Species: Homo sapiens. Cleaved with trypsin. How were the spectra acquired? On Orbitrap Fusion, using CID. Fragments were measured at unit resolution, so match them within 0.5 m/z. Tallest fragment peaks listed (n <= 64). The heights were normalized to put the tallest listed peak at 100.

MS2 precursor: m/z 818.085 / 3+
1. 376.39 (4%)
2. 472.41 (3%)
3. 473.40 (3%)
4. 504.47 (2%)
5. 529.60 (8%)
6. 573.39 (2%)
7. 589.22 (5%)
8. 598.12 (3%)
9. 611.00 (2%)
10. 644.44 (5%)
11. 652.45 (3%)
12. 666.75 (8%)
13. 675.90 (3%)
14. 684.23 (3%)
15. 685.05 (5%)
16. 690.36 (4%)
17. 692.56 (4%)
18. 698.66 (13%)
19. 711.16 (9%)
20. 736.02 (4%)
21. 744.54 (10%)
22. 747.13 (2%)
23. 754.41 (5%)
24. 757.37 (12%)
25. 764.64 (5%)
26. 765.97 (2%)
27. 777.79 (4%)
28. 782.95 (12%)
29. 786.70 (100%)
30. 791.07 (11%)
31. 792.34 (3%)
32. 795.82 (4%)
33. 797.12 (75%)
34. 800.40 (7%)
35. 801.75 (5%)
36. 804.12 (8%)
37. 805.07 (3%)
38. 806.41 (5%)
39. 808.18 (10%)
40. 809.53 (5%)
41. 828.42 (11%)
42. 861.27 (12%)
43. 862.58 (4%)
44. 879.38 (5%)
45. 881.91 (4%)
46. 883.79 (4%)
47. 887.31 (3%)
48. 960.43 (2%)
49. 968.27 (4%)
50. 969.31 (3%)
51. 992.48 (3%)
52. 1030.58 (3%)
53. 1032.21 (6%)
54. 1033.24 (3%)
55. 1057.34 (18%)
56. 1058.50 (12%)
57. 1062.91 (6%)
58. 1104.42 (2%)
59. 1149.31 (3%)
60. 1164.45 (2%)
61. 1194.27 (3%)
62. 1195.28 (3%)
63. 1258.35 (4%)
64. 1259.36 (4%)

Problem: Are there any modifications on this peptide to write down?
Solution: Yes, it is modified: a TMT 6/10/11-plex tag on the N-terminus, oxidation on M5 and a TMT 6/10/11-plex tag on K16.

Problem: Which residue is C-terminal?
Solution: Lysine, i.e. K.

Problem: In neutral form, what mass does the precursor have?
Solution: It is 2451.233 Da, since (m/z − 1.00728) × 3 gives that value.

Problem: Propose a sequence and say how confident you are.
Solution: [+229.1629]-VYYTM[+15.9949]EPEHPVGNWQK[+229.1629] - secure, 99%

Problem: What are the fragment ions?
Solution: b9++ (698.66) | y10++ (711.16) | y4 (804.12) | y4 isotope (805.07) | y5 (861.27) | b13++ (881.91) | y6 (960.43) | b6 (1032.21) | b6 isotope (1033.24) | y7 (1057.34) | y7 isotope (1058.50) | b8 (1258.35) | b8 isotope (1259.36)